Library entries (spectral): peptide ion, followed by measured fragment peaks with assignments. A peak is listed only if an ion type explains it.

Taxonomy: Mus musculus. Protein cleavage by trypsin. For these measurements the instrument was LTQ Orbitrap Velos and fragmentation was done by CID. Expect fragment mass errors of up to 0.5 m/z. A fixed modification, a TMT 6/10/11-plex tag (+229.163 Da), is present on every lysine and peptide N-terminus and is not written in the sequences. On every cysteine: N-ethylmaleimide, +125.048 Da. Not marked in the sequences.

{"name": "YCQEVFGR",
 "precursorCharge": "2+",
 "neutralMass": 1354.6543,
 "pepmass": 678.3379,
 "mass_to_charge": [878.32, 478.32, 977.48, 621.23, 963.43, 362.23, 393.27, 1181.54],
 "I": [100, 88, 56, 39, 30, 23, 22, 20],
 "annotation": ["b4", "y4", "b5", "b2", "y7", "y3-NH3", "b1", "b7"]}
P(correct): 0.95

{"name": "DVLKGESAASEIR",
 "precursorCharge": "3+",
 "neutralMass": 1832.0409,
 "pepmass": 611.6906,
 "mass_to_charge": [773.35, 288.28, 764.70, 665.66, 709.05, 830.09, 745.23, 695.57, 458.03, 733.33, 594.50, 345.25, 919.37, 734.43, 639.00, 444.30, 271.23, 920.47],
 "I": [100, 59, 48, 33, 32, 27, 22, 17, 17, 12, 12, 9, 6, 6, 6, 5, 4, 4],
 "annotation": ["b11²⁺", "y2", "b11-H2O²⁺", "b9²⁺", "b10²⁺", "b12²⁺", "y12²⁺", "y11²⁺", "b4²⁺", "y7", "b7²⁺", "b1", "y9", "y7 13C", "y10²⁺", "b2", "y2-NH3", "y9 13C"]}
P(correct): 0.99

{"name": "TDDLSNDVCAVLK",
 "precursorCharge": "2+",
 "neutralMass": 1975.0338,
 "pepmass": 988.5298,
 "mass_to_charge": [1415.72, 561.25, 875.40, 376.29, 1530.78, 979.57, 887.50, 446.26, 1302.70, 1089.55, 1101.72, 1600.73, 1215.72, 1487.62, 761.23, 1416.71, 562.15],
 "I": [100, 99, 57, 54, 51, 47, 44, 42, 39, 37, 31, 31, 30, 30, 24, 24, 23],
 "annotation": ["y10", "b3", "b6", "y1", "y11", "precursor-H2O²⁺", "y5", "b2", "y9", "b8", "y7", "b12", "y8", "b11", "b5", "y10 13C", "b3 13C"]}
P(correct): 0.99

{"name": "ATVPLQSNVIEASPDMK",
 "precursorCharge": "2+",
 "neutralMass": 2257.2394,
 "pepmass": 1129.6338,
 "mass_to_charge": [501.35, 1757.85, 719.36, 507.31, 806.40, 877.42, 1006.43, 1120.82, 720.43, 402.21, 1539.71, 1252.70, 1119.49, 879.66, 878.41, 1040.51, 1007.53, 1381.72, 1452.78, 807.39, 502.41, 1419.75, 483.32, 508.40, 1041.52, 1751.81, 1741.79, 839.59, 473.34, 1740.80, 1530.75, 926.65, 988.45, 711.52, 1218.59],
 "I": [100, 81, 69, 66, 59, 55, 52, 47, 41, 39, 34, 33, 32, 31, 30, 28, 28, 28, 28, 27, 24, 24, 24, 23, 18, 18, 17, 16, 15, 14, 12, 11, 11, 11, 10],
 "annotation": ["b3", "y14", "y4", "y2", "y5", "y6", "y7", "precursor-H2O²⁺", "y4 13C", "b2", "b13", "b10", "y8", "y14²⁺", "y6 13C", "b8", "y7 13C", "b11", "b12", "y5 13C", "b3 13C", "y11", "b3-H2O", "y2 13C", "b8 13C", "b15", "y14-NH3 13C", "b6", "a3", "y14-NH3", "y12-NH3", "b7", "y7-H2O", "b5", "y9"]}
P(correct): 0.99